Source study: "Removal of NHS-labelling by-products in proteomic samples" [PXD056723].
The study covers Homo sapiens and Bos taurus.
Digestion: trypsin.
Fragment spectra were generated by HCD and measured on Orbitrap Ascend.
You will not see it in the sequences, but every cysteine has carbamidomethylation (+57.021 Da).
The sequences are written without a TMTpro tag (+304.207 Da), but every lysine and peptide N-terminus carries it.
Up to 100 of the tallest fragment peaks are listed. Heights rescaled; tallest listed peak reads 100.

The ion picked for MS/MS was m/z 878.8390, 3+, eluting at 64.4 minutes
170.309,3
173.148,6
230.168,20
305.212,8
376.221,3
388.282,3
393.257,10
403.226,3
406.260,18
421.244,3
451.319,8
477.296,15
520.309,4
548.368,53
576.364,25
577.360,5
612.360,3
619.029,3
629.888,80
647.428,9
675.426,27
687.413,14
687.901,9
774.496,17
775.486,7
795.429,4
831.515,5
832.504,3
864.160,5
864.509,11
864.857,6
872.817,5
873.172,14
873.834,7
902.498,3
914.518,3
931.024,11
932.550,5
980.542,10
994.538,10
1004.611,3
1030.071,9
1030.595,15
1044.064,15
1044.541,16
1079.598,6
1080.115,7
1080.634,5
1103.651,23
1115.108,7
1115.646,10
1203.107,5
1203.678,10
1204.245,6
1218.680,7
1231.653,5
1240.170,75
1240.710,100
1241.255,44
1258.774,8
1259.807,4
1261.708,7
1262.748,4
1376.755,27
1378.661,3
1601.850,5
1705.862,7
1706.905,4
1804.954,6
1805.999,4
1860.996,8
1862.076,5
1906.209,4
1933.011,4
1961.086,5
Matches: {"TAVVVGTITDDVRVQEVPK": "99%"}
Modifications: only the fixed ones
Elemental formula: C104[13C]14H202N26[15N]4O36
Calculated mass: 2633.5249 Da
Precursor mass error: -11.3 ppm
Bond coverage: 13 of 18
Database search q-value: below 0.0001
Neutral mass: 2633.495 Da
Peaks accounted for: 305.212 intact tag, 406.260 b1, 451.319 y1, 477.296 b2, 548.368 y2, 576.364 b3, 629.888 y8++, 647.428 y3, 675.426 b4, 687.413 y9++, 774.496 b5, 795.429 y11++, 831.515 b6, 873.172 precursor-NH3+++, 902.498 y13++, 931.024 y14++, 932.550 b7, 980.542 y15++, 994.538 b16++, 1030.071 y16++, 1044.064 b17++, 1079.598 y17++, 1258.774 y8, 1261.708 b10, 1376.755 b11, 1860.996 y14